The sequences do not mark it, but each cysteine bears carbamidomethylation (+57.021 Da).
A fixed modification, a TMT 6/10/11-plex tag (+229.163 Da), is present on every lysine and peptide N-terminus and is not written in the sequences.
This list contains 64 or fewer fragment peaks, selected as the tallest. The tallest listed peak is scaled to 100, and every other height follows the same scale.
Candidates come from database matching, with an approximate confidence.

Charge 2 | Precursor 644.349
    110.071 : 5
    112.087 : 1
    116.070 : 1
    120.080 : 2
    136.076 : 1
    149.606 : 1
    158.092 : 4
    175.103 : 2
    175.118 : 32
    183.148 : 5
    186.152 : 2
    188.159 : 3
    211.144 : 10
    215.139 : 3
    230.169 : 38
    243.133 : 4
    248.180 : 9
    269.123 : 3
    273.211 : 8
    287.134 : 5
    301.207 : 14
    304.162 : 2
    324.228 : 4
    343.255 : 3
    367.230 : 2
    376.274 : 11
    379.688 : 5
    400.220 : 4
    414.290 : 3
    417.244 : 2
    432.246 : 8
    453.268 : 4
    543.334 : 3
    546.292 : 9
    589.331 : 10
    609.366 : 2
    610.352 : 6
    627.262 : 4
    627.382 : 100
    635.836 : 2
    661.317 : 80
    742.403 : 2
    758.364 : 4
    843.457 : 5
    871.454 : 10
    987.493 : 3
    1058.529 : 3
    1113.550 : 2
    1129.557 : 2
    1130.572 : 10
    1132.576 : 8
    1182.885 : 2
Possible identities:
1) AMNDPLLER - confident
Modified residues: only the fixed ones | Monoisotopic mass: 1286.6856 Da | Matched intensity: 79% | Neutral mass: 1286.683 Da | Specificity: one end was not made by the enzyme | Residues the ladder does not order: none
Identified fragments:
175.118,y1 +R
304.162,y2 +E
417.244,y3 +L
627.382,y5 +PL
742.403,y6 +D
987.493,y8 +MN
301.207,b1 +A
432.246,b2 +M
546.292,b3 +N
661.317,b4 +D
758.364,b5 +P
871.454,b6 +L
158.092,y1-NH3
287.134,y2-NH3
400.220,y3-NH3
609.366,y5-H2O
610.352,y5-NH3
273.211,a1
843.457,a6
635.836,prec-NH3(2+)
183.148,internal PL-CO
211.144,internal PL
215.139,internal LE-CO
243.133,internal LE
324.228,internal PLL
453.268,internal PLLE
112.087,Imm-R-NH3
230.169,whole tag

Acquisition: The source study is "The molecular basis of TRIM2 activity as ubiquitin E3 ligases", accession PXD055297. Species in the dataset: Homo sapiens and Mus musculus. The sample: method: TMT isobaric labelling, high pH reversed-phase fractionation, nanoLC-MS/MS DDA; fraction: fraction 7. The proteins had been digested by trypsin. How were the ions fragmented? By HCD.